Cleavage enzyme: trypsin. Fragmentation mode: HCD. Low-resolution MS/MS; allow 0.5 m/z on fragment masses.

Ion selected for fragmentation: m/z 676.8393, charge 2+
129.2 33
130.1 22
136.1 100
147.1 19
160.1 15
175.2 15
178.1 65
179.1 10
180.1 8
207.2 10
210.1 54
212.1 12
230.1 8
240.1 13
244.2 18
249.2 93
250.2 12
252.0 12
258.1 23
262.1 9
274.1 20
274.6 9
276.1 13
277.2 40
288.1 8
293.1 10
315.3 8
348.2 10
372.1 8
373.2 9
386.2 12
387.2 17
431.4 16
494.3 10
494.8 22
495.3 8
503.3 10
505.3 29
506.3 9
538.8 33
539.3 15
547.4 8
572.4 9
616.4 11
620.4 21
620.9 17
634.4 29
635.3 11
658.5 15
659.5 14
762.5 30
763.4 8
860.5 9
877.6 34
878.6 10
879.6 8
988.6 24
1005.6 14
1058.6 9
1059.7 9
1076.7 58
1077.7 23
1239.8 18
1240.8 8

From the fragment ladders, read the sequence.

The precursor is at m/z 676.8393, its charge is 2+, and its neutral mass is 1351.664 Da.

Starting from water plus a proton (19.018), the y series reads from the C-terminus:
y1 147.1: +128.1 = K/Q
y2 276.1: +129.0 = E
y4 505.3: +229.2 = perhaps D + N, or K/Q + T (order unknown)
y5 634.4: +129.1 = E
y6 762.5: +128.1 = K/Q
y7 877.6: +115.1 = D
y8 1005.6: +128.0 = K/Q
y9 1076.7: +71.1 = A
y10 1239.8: +163.1 = Y
The gap from the last y ion to the whole peptide (MH+) is 112.9, which corresponds to L/I

For the b series, read from the N-terminus and start from a proton (1.007):
b2 277.2: +276.2 = perhaps E + F, or E + M(+15.99), or L/I + Y (order unknown)
b3 348.2: +71.0 = A

Putting the steps together: LYA(K/Q)D(K/Q)E[229.2]E(K/Q). This is not a full sequence. Leu and Ile weigh the same, so both are written L.

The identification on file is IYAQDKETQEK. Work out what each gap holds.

Gap 229.2 -> TQ (229.106)
Total: 1351.662 Da calculated, 1351.664 Da from the precursor.

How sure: 0.99
Peak identities: 129.2 y1-H2O | 136.1 imm(Y) | 147.1 y1 | 249.2 a2 | 276.1 y2 | 277.2 b2 | 348.2 b3 | 386.2 y3-H2O | 387.2 y3-NH3 | 505.3 y4 | 506.3 y4 isotope | 538.8 y9 2+ | 616.4 y5-H2O | 620.4 y10 2+ | 634.4 y5 | 635.3 y5 isotope | 762.5 y6 | 763.4 y6 isotope | 860.5 y7-NH3 | 877.6 y7 | 878.6 y7 isotope | 988.6 y8-NH3 | 1005.6 y8 | 1058.6 y9-H2O | 1059.7 b9-H2O or y9-NH3 | 1076.7 y9 | 1239.8 y10 | 1240.8 y10 isotope